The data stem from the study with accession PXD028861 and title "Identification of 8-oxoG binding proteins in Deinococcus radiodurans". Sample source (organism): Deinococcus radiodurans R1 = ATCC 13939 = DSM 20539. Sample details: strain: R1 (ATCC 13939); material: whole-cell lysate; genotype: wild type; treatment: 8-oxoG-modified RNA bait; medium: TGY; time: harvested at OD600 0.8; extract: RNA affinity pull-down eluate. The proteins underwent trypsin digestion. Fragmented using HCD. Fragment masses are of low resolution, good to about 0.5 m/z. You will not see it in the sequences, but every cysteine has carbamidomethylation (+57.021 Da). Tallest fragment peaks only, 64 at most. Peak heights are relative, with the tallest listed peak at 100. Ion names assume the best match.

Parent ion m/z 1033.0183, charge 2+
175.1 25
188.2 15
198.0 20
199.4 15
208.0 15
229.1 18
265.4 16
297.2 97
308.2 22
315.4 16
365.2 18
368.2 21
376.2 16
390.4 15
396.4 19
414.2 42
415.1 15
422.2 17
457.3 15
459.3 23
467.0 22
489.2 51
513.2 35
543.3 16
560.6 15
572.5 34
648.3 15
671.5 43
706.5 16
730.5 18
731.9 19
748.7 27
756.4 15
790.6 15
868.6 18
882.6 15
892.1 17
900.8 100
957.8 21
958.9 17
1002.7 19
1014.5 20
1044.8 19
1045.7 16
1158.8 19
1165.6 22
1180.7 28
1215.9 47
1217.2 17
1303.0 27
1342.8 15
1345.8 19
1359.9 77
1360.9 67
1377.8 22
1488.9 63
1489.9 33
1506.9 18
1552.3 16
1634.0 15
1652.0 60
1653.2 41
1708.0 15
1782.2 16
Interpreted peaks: 175.1 y1, 297.2 b4-H2O, 315.4 b4, 396.4 b5-H2O, 414.2 b5, 415.1 b5 isotope, 459.3 y4, 572.5 y5, 671.5 y6, 706.5 b7, 868.6 y8-H2O, 957.8 y9, 1044.8 y10, 1158.8 y11, 1215.9 y12, 1303.0 y13, 1342.8 y14-NH3, 1359.9 y14, 1360.9 y14 isotope, 1377.8 b15-NH3, 1488.9 y15, 1489.9 y15 isotope, 1634.0 y16-H2O, 1652.0 y16, 1653.2 y16 isotope
Peptide matches:
- GGVTVYEGSGNSASQVINAVR (0.99)
Modifications: none | Formula: C86H141N27O32 | Error: -0.7 ppm | Bond coverage: 13 of 20 | Species: Deinococcus radiodurans